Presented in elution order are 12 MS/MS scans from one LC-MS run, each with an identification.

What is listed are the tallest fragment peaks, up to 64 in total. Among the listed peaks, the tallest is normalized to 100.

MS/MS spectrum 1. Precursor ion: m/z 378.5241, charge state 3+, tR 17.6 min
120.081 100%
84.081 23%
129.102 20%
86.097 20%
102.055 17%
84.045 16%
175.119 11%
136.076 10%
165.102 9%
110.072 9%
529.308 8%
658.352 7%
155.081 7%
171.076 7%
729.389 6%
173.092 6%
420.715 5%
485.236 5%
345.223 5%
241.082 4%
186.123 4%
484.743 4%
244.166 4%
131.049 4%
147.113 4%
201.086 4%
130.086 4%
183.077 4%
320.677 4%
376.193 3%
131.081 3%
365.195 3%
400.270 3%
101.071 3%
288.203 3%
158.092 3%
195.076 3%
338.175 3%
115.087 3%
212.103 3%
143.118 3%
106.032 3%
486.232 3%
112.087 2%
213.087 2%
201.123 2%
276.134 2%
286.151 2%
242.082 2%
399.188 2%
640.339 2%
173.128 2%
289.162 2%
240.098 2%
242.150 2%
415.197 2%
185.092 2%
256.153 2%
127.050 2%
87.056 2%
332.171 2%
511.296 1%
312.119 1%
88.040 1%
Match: FQEAEERPK
How sure: firm
Intensity explained: 65% | Backbone bonds with an ion: 7 of 8
Annotation:
E-H2O immonium	84.045
K-NH3 immonium	84.081
Q immonium	101.071
E immonium	102.055
R-NH3 immonium	112.087
F immonium	120.081
y(1)-H2O	129.102
y(1)-NH3	130.086
y(1)	147.113
int. EA-CO	173.092
int. EA-H2O	183.077
int. EA	201.086
y(2)	244.166
y(4)-H2O 2+	256.153
b(2)	276.134
int. ER	286.151
y(5)-H2O 2+	320.677
y(6) 2+	365.195
y(3)	400.270
int. EER	415.197
y(7)-H2O 2+	420.715
y(8)-H2O 2+	484.743
y(8)-NH3 2+	485.236
int. AEER	486.232
y(4)-H2O	511.296
y(4)	529.308
y(5)-H2O	640.339
y(5)	658.352
y(6)	729.389

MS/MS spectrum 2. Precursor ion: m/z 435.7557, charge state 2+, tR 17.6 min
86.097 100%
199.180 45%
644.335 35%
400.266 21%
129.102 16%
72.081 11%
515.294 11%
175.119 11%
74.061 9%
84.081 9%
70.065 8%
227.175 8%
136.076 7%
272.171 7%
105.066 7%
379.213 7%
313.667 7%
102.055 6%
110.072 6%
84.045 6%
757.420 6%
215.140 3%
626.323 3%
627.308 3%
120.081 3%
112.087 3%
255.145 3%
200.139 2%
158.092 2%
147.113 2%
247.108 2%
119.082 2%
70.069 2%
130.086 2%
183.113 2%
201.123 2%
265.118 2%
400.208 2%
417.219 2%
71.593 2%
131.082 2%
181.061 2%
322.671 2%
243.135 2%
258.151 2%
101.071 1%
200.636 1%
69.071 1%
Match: LIEDKPR
How sure: firm
Intensity explained: 77% | Backbone bonds with an ion: 6 of 6
Annotation:
P immonium	70.065
E-H2O immonium	84.045
K-NH3 immonium	84.081
L/I immonium	86.097
E immonium	102.055
R-NH3 immonium	112.087
y(1)-NH3	158.092
y(1)	175.119
a(2)	199.180
int. IE-CO	215.140
b(2)	227.175
int. IE	243.135
y(2)-NH3	255.145
y(4) 2+	258.151
y(2)	272.171
y(5)-H2O 2+	313.667
y(5) 2+	322.671
y(6) 2+	379.213
y(3)	400.266
y(4)	515.294
y(5)-H2O	626.323
y(5)-NH3	627.308
y(5)	644.335
y(6)	757.420

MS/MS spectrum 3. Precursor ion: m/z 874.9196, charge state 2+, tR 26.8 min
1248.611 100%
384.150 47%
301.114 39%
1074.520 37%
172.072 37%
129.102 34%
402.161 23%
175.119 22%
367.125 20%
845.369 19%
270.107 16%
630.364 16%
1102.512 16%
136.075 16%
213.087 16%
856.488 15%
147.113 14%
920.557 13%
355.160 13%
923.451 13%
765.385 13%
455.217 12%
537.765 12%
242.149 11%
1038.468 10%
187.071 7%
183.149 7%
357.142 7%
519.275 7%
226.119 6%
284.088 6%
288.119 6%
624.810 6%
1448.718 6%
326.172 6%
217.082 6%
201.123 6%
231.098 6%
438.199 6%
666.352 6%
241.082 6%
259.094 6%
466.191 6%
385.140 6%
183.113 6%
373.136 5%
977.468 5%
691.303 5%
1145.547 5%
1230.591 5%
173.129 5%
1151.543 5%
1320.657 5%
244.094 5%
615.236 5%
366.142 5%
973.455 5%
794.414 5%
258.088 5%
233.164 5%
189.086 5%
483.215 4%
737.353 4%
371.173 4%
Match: NGETVPIDEQFDKEK
How sure: firm
Intensity explained: 57% | Backbone bonds with an ion: 12 of 14
Annotation:
y(1)-H2O	129.102
y(1)	147.113
b(2)	172.072
int. TV-CO	173.129
int. TV-H2O	183.113
int. GE	187.071
int. TV	201.123
int. ET-H2O	213.087
int. ET	231.098
int. GET-H2O	270.107
b(3)-NH3	284.088
int. GET	288.119
b(3)	301.114
int. PID	326.172
int. DEQ	373.136
b(4)-H2O	384.150
b(4)-NH3	385.140
b(4)	402.161
b(5)-H2O	483.215
y(4)	519.275
y(10) 2+	624.810
y(5)	666.352
b(13) 2+	737.353
y(6)	794.414
y(7)	923.451
y(8)	1038.468
y(9)	1151.543
y(10)-H2O	1230.591
y(10)	1248.611
y(12)	1448.718

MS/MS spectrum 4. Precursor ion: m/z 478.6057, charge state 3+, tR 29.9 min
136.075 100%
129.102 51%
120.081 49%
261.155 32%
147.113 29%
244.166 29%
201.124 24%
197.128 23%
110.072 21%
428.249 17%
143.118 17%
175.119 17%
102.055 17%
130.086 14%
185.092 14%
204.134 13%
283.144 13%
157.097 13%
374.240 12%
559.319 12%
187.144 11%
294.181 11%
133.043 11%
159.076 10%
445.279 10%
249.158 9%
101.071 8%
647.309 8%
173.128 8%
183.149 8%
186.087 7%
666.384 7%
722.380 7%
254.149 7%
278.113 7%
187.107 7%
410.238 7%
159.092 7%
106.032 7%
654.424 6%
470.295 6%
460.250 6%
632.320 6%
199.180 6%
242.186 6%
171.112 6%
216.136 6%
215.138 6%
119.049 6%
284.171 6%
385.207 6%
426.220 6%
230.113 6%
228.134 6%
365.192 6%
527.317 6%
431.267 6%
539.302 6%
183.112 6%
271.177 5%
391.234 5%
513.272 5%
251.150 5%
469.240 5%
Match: LKEVLEYNAIGGK
How sure: firm
Intensity explained: 42% | Backbone bonds with an ion: 10 of 12
Annotation:
E immonium	102.055
y(1)-H2O	129.102
y(1)-NH3	130.086
Y immonium	136.075
y(1)	147.113
y(2)-NH3	187.107
y(2)	204.134
int. IGG	228.134
b(2)	242.186
y(3)	261.155
y(4)	374.240
y(8) 2+	426.220
y(5)-NH3	428.249
y(5)	445.279
b(4)	470.295
y(6)	559.319
y(7)	722.380

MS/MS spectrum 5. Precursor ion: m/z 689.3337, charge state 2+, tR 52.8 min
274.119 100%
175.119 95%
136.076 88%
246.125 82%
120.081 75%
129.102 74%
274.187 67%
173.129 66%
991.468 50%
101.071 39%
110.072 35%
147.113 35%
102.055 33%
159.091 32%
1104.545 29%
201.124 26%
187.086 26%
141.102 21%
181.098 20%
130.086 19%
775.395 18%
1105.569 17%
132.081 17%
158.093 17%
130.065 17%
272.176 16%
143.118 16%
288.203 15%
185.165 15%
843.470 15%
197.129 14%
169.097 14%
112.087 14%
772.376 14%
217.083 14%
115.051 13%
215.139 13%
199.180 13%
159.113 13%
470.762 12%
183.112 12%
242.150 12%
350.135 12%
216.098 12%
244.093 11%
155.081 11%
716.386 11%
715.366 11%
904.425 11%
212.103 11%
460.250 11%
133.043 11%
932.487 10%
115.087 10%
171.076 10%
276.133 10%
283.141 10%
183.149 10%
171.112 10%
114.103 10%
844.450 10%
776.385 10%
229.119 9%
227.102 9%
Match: SWISESVEADVR
How sure: firm
Intensity explained: 36% | Backbone bonds with an ion: 7 of 11
Annotation:
E immonium	102.055
R-NH3 immonium	112.087
y(1)-NH3	158.093
W immonium	159.091
y(1)	175.119
a(2)	246.125
b(2)	274.119
y(2)	274.187
y(4)	460.250
y(7)	775.395
y(8)	904.425
y(9)	991.468
y(10)	1104.545

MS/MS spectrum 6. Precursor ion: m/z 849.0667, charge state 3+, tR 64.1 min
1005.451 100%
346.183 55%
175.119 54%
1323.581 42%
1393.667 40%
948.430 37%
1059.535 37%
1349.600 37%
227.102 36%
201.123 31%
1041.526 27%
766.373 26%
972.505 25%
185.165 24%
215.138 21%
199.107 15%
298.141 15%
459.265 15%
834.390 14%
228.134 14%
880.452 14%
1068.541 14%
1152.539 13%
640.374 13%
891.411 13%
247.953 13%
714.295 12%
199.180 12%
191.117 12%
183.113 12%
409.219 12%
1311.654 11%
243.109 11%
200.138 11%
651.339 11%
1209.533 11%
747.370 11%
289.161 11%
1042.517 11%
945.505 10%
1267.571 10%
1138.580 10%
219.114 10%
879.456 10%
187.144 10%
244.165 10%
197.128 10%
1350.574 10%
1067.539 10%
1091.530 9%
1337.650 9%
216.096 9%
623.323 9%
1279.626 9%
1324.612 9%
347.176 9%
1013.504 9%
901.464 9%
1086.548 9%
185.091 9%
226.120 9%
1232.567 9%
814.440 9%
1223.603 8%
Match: (ac)-SLRLQSSSASYGGGFGGGSC(cam)QLGGGR
How sure: firm
Intensity explained: 52% | Backbone bonds with an ion: 17 of 25
Annotation:
y(1)	175.119
b(3)-H2O 2+	191.117
a(2)	215.138
int. QS	216.096
int. LGG	228.134
y(3)	289.161
y(4)	346.183
y(5)	459.265
b(5)	640.374
b(7)	814.440
y(8)	834.390
y(9)	891.411
b(8)	901.464
y(10)	948.430
b(9)	972.505
y(11)	1005.451
b(10)-H2O	1041.526
b(10)-NH3	1042.517
b(10)	1059.535
y(13)	1209.533
b(12)	1279.626
y(15)	1323.581
b(14)	1393.667

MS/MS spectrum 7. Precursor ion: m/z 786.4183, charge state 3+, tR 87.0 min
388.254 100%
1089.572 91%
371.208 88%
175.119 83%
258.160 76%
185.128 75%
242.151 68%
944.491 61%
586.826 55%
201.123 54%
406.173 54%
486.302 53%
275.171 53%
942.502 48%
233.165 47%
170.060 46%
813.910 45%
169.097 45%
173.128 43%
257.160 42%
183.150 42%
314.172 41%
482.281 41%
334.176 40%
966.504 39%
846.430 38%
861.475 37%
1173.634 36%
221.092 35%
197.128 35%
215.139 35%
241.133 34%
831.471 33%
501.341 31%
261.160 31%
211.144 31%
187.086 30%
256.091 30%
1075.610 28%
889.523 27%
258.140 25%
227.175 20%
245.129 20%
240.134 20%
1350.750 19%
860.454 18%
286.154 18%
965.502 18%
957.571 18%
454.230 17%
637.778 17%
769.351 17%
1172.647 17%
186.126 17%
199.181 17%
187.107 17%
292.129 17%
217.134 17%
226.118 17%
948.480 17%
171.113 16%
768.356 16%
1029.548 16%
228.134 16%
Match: AIWVTGWGHTQYGGTGALILQK
How sure: good
Intensity explained: 20% | Backbone bonds with an ion: 7 of 21
Annotation:
b(2)	185.128
y(2)-H2O	257.160
y(2)	275.171
b(3)	371.208
y(3)	388.254
y(4)	501.341
y(18) 2+	944.491
y(10)	957.571

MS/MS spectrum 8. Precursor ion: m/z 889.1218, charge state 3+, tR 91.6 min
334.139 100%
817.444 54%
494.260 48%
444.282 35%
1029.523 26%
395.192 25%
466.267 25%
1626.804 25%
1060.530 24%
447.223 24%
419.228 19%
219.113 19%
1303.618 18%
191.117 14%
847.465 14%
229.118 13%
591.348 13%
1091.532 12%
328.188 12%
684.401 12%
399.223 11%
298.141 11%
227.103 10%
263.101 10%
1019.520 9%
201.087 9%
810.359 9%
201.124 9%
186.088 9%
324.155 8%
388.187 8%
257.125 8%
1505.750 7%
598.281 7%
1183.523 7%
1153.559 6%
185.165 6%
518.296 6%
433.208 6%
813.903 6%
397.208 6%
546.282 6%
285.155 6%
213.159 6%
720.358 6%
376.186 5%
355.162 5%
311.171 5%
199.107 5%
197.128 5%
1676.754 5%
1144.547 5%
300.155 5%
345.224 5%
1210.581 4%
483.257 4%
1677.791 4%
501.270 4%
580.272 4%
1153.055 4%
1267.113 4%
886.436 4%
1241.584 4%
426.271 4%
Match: AFDLVPPEAVPEQKDPDPEFPTVK
How sure: good
Intensity explained: 72% | Backbone bonds with an ion: 11 of 23
Annotation:
int. LV-CO	185.165
a(2)	191.117
int. VP	197.128
int. PT	199.107
int. EA	201.087
int. TV	201.124
int. LV	213.159
b(2)	219.113
int. PE	227.103
int. DL	229.118
int. FD	263.101
int. PEA	298.141
int. EAV	300.155
int. PPE	324.155
int. DLV	328.188
b(3)	334.139
int. PEQ	355.162
int. FDL	376.186
int. PPEA	395.192
int. PEAV	397.208
a(4)	419.228
y(4)-H2O	426.271
y(4)	444.282
b(4)	447.223
int. PEQK	483.257
int. PPEAV	494.260
y(5)	591.348
int. PEQKD	598.281
y(14) 2+	813.903
y(7)	817.444
y(9)	1029.523
y(19) 2+	1060.530
y(10)	1144.547
b(22) 2+	1210.581
y(14)	1626.804

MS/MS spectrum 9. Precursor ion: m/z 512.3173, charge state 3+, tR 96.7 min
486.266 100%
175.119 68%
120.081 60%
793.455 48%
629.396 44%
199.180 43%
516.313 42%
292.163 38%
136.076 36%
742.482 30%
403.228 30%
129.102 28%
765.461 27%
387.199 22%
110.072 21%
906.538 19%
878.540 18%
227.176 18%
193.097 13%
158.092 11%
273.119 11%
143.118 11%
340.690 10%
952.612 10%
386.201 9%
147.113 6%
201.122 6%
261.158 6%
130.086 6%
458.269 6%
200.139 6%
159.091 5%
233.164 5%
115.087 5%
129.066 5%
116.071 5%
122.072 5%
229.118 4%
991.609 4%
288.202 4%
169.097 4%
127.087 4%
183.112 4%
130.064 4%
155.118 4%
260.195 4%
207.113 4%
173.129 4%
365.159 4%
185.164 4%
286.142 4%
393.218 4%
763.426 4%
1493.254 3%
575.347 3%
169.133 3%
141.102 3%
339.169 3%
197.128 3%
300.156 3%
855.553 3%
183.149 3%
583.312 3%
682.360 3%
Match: RTEVPPLLLILDR
How sure: firm
Intensity explained: 67% | Backbone bonds with an ion: 9 of 12
Annotation:
y(1)-NH3	158.092
int. VP-CO	169.133
y(1)	175.119
int. VP	197.128
int. LL-CO	199.180
int. EV-CO	201.122
int. LL	227.176
int. EV	229.118
y(2)-NH3	273.119
b(5) 2+	292.163
b(6) 2+	340.690
y(3)-NH3	386.201
b(3)	387.199
y(3)	403.228
a(4)	458.269
b(4)	486.266
y(4)	516.313
b(5)	583.312
y(5)	629.396
y(6)	742.482
a(7)	765.461
b(7)	793.455
a(8)	878.540
b(8)	906.538
y(8)	952.612

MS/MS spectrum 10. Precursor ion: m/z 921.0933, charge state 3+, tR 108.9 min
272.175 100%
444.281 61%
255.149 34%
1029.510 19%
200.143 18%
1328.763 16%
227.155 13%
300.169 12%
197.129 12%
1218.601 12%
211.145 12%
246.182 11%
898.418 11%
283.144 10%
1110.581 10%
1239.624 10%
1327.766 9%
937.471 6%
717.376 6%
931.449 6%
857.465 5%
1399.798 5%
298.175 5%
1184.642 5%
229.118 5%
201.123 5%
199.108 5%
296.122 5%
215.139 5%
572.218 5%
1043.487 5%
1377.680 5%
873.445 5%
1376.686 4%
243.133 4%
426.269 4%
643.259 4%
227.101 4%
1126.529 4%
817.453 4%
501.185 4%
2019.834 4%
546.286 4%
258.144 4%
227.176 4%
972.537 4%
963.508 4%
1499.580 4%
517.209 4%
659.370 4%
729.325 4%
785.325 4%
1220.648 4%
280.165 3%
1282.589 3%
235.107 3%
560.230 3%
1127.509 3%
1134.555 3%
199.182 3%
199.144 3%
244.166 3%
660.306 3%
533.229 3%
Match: WIYDGELEDTYHEFFVASDPTVK
How sure: good
Intensity explained: 42% | Backbone bonds with an ion: 8 of 22
Annotation:
y(2)	246.182
int. VAS	258.144
a(2)	272.175
int. PTV-H2O	280.165
int. PTV	298.175
b(2)	300.169
y(4)-H2O	426.269
y(4)	444.281
y(7)	717.376
y(9)	963.508
y(10)	1110.581
y(11)	1239.624
y(12)	1376.686
y(12) 13C	1377.680

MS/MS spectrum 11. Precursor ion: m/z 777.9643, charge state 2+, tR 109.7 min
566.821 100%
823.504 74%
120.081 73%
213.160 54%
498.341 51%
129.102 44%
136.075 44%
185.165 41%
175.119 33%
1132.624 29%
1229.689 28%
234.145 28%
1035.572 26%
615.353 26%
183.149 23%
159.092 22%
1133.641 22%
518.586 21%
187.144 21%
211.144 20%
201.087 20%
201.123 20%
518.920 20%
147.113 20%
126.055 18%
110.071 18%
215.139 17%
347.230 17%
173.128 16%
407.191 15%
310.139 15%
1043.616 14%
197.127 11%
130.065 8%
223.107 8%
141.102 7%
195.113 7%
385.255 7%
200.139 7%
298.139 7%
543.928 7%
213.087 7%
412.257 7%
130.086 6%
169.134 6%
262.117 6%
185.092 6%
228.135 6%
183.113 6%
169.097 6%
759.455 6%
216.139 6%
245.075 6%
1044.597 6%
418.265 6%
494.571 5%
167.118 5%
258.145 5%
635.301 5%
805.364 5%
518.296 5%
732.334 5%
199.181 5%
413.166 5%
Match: LVLPPPDPLDLPLR
How sure: firm
Intensity explained: 45% | Backbone bonds with an ion: 8 of 13
Annotation:
int. PP-CO	167.118
y(1)	175.119
int. LP-CO	183.149
int. PD-CO	185.092
a(2)	185.165
int. PP	195.113
int. LP	211.144
int. PD	213.087
b(2)	213.160
int. PPD	310.139
y(3)	385.255
int. PPPD	407.191
y(7) 2+	412.257
y(4)	498.341
y(9) 2+	518.296
y(10) 2+	566.821
y(11) 2+	615.353
int. PPDPLD	635.301
y(7)	823.504
y(11)	1229.689

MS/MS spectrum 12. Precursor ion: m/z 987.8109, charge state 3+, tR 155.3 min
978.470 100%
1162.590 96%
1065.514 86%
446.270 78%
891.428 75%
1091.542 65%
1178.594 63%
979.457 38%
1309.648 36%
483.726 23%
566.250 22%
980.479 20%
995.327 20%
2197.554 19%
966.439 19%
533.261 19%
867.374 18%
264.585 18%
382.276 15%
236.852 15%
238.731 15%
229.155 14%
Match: GHSHFVSDVVISSDGQFALSGSWDGTLR
How sure: good
Intensity explained: 80% | Backbone bonds with an ion: 11 of 27
Annotation:
y(4)	446.270
b(9) 2+	483.726
b(10) 2+	533.261
b(5)	566.250
b(8)	867.374
y(8)	891.428
b(9)	966.439
y(9)	978.470
b(10)	1065.514
y(10)	1091.542
y(11)	1162.590
b(11)	1178.594
y(12)	1309.648

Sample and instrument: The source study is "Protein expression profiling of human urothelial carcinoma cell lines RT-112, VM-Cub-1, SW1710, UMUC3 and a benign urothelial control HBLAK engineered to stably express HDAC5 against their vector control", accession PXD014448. Source organism: Homo sapiens. Sample conditions: strain: RT-112; material: cultured cells; genotype: HDAC5 overexpression (lentiviral); health: urothelial carcinoma; medium: DMEM GlutaMAX with 10% fetal calf serum. Cleaved with trypsin. Mass spectrometer: Q Exactive. Fragmentation method: HCD.